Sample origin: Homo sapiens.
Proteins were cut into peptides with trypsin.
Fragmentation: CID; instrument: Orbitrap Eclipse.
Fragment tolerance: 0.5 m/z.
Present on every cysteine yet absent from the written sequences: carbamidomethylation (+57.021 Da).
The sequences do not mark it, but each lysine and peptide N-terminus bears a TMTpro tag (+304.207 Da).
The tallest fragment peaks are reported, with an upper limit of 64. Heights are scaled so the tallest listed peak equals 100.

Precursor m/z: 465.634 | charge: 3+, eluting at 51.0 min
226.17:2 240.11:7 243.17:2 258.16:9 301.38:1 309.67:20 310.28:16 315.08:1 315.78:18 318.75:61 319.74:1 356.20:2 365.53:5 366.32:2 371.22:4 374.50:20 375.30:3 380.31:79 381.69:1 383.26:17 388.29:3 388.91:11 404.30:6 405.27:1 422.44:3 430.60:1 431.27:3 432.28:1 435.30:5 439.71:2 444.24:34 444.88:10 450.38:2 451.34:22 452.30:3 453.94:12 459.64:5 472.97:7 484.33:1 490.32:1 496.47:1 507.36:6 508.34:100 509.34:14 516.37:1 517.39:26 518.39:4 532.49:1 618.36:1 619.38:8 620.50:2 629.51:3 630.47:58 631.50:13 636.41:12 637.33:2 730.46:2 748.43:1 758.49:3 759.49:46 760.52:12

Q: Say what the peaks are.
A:
318.75 y3(2+)
371.22 b4-18(2+)
380.31 b4(2+)
383.26 y4(2+)
404.30 b1
405.27 b1 iso1
435.30 b5-18(2+)
444.24 b5(2+)
451.34 y1
452.30 y1 iso1
472.97 b6(2+)
508.34 y2
509.34 y2 iso1
517.39 b2
518.39 b2 iso1
619.38 y3-17
620.50 y3-17 iso1
630.47 b3
631.50 b3 iso1
636.41 y3
637.33 y3 iso1
759.49 b4
760.52 b4 iso1

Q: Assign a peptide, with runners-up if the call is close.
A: VLLEQGK
Confidence: firm

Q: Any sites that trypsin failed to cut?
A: None.

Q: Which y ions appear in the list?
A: y1, y2, y3 and y4.

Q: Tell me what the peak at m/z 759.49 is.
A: Identity of m/z 759.49: b4 - the first 4 residues (VLLE), charge 1+.

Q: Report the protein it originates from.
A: Citrate synthase, mitochondrial (CS, O75390), residues 387 to 393.